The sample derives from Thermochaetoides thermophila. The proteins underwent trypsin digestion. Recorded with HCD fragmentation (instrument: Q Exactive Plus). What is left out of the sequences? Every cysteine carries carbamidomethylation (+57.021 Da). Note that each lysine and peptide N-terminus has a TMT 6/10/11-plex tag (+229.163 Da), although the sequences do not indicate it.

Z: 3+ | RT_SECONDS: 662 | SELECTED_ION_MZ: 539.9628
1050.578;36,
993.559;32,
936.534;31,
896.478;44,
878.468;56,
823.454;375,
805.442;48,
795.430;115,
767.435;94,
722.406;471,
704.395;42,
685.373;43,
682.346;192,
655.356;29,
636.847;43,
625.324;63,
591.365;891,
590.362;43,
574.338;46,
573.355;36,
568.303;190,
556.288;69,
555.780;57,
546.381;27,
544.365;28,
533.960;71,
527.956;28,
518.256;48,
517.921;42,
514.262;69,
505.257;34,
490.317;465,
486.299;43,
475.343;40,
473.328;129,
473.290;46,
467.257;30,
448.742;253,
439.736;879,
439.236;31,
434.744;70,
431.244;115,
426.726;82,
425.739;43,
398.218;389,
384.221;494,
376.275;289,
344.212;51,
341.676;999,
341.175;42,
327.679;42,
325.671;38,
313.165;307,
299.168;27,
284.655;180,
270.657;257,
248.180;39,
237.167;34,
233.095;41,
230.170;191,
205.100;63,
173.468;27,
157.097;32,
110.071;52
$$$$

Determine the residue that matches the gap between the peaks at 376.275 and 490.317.
The interval measures 114.042 and matches asparagine (N), residue mass 114.043.

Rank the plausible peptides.
NSHGGLTMTNK
ID confidence: 99%
Other candidates: n/a

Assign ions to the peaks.
110.07 H immonium, 205.10 internal TM-CO, 230.17 whole tag, 233.10 internal TM, 284.66 b3^2, 313.17 b4^2, 341.68 b5^2, 344.21 b1, 376.28 y1, 398.22 b6^2, 431.24 b2, 439.74 b7-H2O^2, 448.74 b7^2, 473.29 y2-NH3, 490.32 y2, 505.26 b8-H2O^2, 514.26 b8^2, 533.96 parent-H2O^3, 555.78 b9-H2O^2, 568.30 b3, 573.36 y3-H2O, 574.34 y3-NH3, 591.37 y3, 625.32 b4, 682.35 b5, 704.40 y4-H2O, 722.41 y4, 767.44 a6, 795.43 b6, 805.44 y5-H2O, 823.45 y5, 878.47 b7-H2O, 896.48 b7, 936.53 y6, 993.56 y7, 1050.58 y8

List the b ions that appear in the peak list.
b1, b2, b3, b4, b5, b6, b7 and b8.

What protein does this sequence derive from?
Endonuclease/exonuclease/phosphatase domain-containing protein (CTHT_0064350, G0SEN2, Chaetomium thermophilum), residues 215 to 225.